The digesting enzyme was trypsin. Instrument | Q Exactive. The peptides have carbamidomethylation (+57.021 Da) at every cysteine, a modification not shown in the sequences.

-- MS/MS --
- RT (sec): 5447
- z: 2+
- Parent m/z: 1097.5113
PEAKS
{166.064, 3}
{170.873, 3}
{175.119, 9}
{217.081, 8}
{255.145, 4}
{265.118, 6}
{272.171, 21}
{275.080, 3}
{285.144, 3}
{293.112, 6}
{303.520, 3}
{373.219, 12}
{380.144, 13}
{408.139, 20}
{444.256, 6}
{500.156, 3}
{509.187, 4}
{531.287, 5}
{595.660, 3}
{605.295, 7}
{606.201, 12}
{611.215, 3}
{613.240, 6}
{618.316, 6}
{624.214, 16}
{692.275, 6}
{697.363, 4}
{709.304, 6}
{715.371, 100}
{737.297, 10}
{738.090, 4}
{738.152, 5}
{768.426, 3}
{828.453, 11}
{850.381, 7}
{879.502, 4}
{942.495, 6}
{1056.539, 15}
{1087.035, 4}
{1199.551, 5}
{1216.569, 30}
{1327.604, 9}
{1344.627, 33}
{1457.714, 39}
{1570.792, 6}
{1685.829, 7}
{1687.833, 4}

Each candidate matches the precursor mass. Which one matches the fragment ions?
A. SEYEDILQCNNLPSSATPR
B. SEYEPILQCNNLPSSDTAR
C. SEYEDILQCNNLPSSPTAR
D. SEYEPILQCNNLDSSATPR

A, SEYEDILQCNNLPSSATPR.

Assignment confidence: near certain
Peaks accounted for: y1 = 175.119; b2 = 217.081; y2-NH3 = 255.145; internal EY-CO = 265.118; y2 = 272.171; internal CN = 275.080; internal EY = 293.112; y3 = 373.219; b3 = 380.144; internal YED = 408.139; y4 = 444.256; b4 = 509.187; y5 = 531.287; b5-H2O = 606.201; y6 = 618.316; b5 = 624.214; y7-H2O = 697.363; a6 = 709.304; y7 = 715.371; b6 = 737.297; y8 = 828.453; b7 = 850.381; y9 = 942.495; y10 = 1056.539; y11-NH3 = 1199.551; y11 = 1216.569; y12-NH3 = 1327.604; y12 = 1344.627; y13 = 1457.714; y14 = 1570.792; y15 = 1685.829